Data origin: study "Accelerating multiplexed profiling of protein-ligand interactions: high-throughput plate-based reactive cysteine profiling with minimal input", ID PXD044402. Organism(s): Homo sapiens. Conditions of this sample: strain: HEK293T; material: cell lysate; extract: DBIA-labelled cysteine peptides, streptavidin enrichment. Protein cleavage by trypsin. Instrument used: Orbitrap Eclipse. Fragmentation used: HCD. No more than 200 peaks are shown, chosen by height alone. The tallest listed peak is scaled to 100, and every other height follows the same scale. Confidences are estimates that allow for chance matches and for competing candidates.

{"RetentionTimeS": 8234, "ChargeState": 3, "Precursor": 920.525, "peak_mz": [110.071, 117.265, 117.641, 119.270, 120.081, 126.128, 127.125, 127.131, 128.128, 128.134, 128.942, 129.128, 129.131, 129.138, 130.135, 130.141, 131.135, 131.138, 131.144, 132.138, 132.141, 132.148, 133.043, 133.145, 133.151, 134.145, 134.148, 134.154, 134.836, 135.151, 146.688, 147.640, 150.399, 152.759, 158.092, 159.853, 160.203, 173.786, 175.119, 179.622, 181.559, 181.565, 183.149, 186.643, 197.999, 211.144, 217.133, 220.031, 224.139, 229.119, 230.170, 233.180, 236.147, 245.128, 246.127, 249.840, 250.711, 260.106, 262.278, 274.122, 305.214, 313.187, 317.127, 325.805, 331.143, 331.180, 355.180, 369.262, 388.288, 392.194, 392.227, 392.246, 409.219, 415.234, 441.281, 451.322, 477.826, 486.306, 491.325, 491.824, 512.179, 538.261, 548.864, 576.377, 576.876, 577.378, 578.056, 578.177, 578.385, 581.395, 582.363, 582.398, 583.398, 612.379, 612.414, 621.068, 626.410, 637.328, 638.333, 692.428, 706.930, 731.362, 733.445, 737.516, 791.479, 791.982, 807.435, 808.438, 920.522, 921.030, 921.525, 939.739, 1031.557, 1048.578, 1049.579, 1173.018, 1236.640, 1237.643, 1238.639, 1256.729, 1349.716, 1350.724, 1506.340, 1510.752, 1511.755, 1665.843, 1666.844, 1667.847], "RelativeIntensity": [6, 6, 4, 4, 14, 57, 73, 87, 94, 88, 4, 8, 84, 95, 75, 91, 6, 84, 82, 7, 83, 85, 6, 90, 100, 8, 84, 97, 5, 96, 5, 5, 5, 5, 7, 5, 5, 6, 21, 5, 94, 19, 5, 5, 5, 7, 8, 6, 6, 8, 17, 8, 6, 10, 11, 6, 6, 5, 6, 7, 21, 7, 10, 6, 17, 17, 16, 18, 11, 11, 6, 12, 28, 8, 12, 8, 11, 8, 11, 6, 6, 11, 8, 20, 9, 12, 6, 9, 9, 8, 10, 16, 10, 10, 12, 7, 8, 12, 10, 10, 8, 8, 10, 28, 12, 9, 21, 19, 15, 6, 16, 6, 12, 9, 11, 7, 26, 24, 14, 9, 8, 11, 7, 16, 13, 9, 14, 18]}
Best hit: (+304.21)-K(+304.21)PFLGVC(+57.02)LGMQLAVVEFSR
Assignment confidence: almost certain, 99%
Elemental formula: C114[13C]14H209N27[15N]4O31S2 | Matched intensity: 75% | Protein: CTP synthase 1 (CTPS1, P17812) | Protein positions: 393-411 | Measured neutral mass: 2758.553 Da | Residues whose order the peaks leave open: P2-F3, V6-C7, G9-M10, Q11-L12, A13-V14, F17-S18
Fragment assignments: 133.15 = reporter, 134.15 = reporter, 135.15 = reporter, 129.14 = reporter, 128.13 = reporter, 130.14 = reporter, 133.15 = reporter, 128.13 = reporter, 127.13 = reporter, 132.15 = reporter, 134.15 = reporter, 129.13 = reporter, 131.14 = reporter, 132.14 = reporter, 131.14 = reporter, 130.14 = reporter, 127.13 = reporter, 126.13 = reporter, 409.22 = y3, 737.52 = b1, 1236.64 = y11, 1237.64 = y11 13C, 305.21 = whole tag, 807.44 = y7, 175.12 = y1, 576.38 = b5^2+, 808.44 = y7 13C, 1667.85 = y15 13C2, 369.26 = b1^2+, 331.14 = internal C(+57.02)LG, 920.52 = p^3+, 1238.64 = y11 13C2, 120.08 = imm F, 1666.84 = y15 13C, 1031.56 = y9-17, 577.38 = b5^2+ 13C2, 637.33 = y5, 538.26 = y4, 491.33 = b3^2+, 1350.72 = y12 13C, 392.19 = y3-17, 1049.58 = y9 13C, 317.13 = internal GVC(+57.02), 1048.58 = y9, 576.88 = b5^2+ 13C, 1665.84 = y15, 134.15 = reporter, 129.13 = reporter, 415.23 = internal PFLG, 1349.72 = y12, 158.09 = y1-17, 313.19 = internal QLA, 132.14 = reporter, 491.82 = b3^2+ 13C, 131.14 = reporter, 133.04 = imm C(cam)